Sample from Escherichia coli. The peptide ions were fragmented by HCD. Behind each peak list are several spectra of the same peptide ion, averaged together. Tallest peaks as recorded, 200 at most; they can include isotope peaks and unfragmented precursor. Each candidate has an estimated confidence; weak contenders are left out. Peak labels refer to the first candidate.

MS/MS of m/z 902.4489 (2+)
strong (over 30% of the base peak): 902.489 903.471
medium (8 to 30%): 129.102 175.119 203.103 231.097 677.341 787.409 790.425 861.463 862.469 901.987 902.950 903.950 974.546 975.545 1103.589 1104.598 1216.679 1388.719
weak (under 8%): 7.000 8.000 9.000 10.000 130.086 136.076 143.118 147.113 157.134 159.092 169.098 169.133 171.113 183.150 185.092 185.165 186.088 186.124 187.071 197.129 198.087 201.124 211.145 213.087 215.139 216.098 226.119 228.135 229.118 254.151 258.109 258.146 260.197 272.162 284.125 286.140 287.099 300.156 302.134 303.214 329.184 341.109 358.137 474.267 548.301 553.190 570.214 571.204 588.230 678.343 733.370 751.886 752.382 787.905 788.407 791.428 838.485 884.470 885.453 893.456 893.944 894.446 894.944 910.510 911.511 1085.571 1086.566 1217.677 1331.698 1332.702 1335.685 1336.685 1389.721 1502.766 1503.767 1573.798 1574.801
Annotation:
mz,ion
147.113,y1
303.214,y2
548.301,y4
677.341,y5
790.425,y6
861.463,y7
974.546,y8
1103.589,y9
1216.679,y10
1331.698,y11
1388.719,y12
1502.766,y13
751.886,y13^2
1573.798,y14
787.409,y14^2
231.097,b2
302.134,b3
588.230,b6
129.102,y1-H2O
130.086,y1-NH3
1085.571,y9-H2O
1086.566,y9-NH3
213.087,b2-H2O
284.125,b3-H2O
570.214,b6-H2O
571.204,b6-NH3
203.103,a2
893.944,precursor-NH3^2
186.088,int AN
201.124,int DI-CO
229.118,int DI
286.140,int GDI
287.099,int NGD
358.137,int ANGD
678.343,y5 iso1
752.382,y13^2 iso1
787.905,y14^2 iso1
788.407,y14^2 iso2
791.428,y6 iso1
862.469,y7 iso1
894.446,precursor-NH3^2 iso1
894.944,precursor-NH3^2 iso2
975.545,y8 iso1
1104.598,y9 iso1
1217.677,y10 iso1
1332.702,y11 iso1
1389.721,y12 iso1
1503.767,y13 iso1
1574.801,y14 iso1
Candidates:
  TEANGDIELAIENMRK | 0.99
PTMs: none
Elemental formula: C74H126N22O28S
Monoisotopic mass: 1802.8833 Da
Intensity explained: 49%
Cleavages seen: 13 of 15
Organism: Escherichia coli